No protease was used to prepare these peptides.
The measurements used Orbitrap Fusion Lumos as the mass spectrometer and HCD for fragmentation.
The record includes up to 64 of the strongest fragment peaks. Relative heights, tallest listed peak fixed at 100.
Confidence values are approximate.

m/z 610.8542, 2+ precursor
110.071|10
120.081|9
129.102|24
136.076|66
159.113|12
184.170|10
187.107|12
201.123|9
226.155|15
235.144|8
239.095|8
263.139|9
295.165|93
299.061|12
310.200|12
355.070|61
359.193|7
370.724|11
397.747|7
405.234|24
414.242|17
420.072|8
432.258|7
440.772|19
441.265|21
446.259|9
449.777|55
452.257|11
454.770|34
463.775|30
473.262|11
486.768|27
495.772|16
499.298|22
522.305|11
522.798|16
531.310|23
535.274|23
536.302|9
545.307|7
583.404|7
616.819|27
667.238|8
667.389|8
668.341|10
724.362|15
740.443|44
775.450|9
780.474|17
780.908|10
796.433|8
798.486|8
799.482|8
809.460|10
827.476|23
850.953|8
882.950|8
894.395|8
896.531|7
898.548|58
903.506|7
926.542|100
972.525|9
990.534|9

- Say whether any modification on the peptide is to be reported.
  No, none to report.

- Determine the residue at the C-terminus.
  L/I, leucine or isoleucine.

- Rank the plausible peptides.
  RVKDIQSVYL (0.98)

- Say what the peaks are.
  926.542 (b8+), 295.165 (y2+), 136.076 (Y immonium), 898.548 (a8+), 740.443 (b6+), 454.770 (b8-H2O++), 463.775 (b8++), 405.234 (b7-H2O++), 827.476 (b7+), 499.298 (b4+), 414.242 (b7++), 159.113 (internal SV-CO), 187.107 (internal SV), 370.724 (b6++), 809.460 (b7-H2O+), 536.302 (b9-H2O++), 263.139 (internal VY), 799.482 (a7+), 235.144 (internal VY-CO), 545.307 (b9++)

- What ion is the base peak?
  m/z 926.542, ion b8+, the first 8 residues (RVKDIQSV), charge 1+.